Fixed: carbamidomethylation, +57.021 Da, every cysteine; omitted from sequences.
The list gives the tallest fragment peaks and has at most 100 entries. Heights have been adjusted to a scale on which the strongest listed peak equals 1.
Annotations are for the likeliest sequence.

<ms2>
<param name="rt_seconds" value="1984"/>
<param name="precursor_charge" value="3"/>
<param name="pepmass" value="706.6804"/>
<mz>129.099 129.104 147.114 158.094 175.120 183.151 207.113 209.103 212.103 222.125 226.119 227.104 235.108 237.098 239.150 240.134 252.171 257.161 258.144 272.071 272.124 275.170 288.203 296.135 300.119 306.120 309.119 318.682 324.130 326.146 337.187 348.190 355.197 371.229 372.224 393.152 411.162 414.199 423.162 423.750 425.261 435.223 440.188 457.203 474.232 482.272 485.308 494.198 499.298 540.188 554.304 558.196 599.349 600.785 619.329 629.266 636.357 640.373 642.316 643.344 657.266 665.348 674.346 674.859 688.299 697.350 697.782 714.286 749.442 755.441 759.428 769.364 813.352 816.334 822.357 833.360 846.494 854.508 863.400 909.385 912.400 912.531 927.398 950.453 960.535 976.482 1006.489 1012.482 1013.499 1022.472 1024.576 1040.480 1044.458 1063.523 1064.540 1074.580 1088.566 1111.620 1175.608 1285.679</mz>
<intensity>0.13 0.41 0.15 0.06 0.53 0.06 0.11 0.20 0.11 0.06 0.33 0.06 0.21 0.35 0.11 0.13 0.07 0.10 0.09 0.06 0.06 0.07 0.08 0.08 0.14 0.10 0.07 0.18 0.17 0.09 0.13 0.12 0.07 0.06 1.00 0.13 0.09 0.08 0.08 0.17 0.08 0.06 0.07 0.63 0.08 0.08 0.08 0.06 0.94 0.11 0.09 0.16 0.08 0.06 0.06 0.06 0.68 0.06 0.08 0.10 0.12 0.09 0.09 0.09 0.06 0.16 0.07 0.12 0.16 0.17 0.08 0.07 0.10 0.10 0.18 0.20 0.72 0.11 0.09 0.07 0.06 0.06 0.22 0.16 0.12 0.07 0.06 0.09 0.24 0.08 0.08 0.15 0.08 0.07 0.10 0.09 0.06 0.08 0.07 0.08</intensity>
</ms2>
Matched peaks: [(158.094, "y1-NH3"), (175.120, "y1"), (222.125, "b3(2+)"), (239.150, "b2-H2O"), (240.134, "b2-NH3"), (257.161, "b2"), (288.203, "y2"), (318.682, "y5(2+)"), (326.146, "internal-NPN"), (423.750, "y7(2+)"), (440.188, "internal-NPNN"), (482.272, "y4-NH3"), (499.298, "y4"), (619.329, "y5-NH3"), (636.357, "y5"), (643.344, "y11(2+)"), (749.442, "y6"), (769.364, "b6-CH4SO"), (816.334, "b6-NH3"), (833.360, "b6"), (846.494, "y7"), (912.400, "b7-H2O"), (960.535, "y8"), (1044.458, "b8"), (1074.580, "y9"), (1285.679, "y11")]
Putative peptide: KQWM[+15.9949]ENPNNNPIHPNLR
Estimated confidence: confident
PTMs: oxidation on M4 | Elemental formula: C91H140N30O27S | Mass error: -1.5 ppm | Explained intensity: 35% | Backbone bonds with an ion: 11 of 16 | Protein: Aminopeptidase N (ANPEP, P15144) | Protein positions: 777-793 | Organism: Homo sapiens | Precursor neutral mass: 2117.019 Da

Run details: The biological material was derived from Homo sapiens. Recorded for this sample: clinical group: histologically normal; time: fetal; material: gut; extract: basic reversed-phase peptide fractionation; method: basic reversed-phase fractionation, LTQ Orbitrap Elite; fraction: 09. Note that fragmentation was by HCD.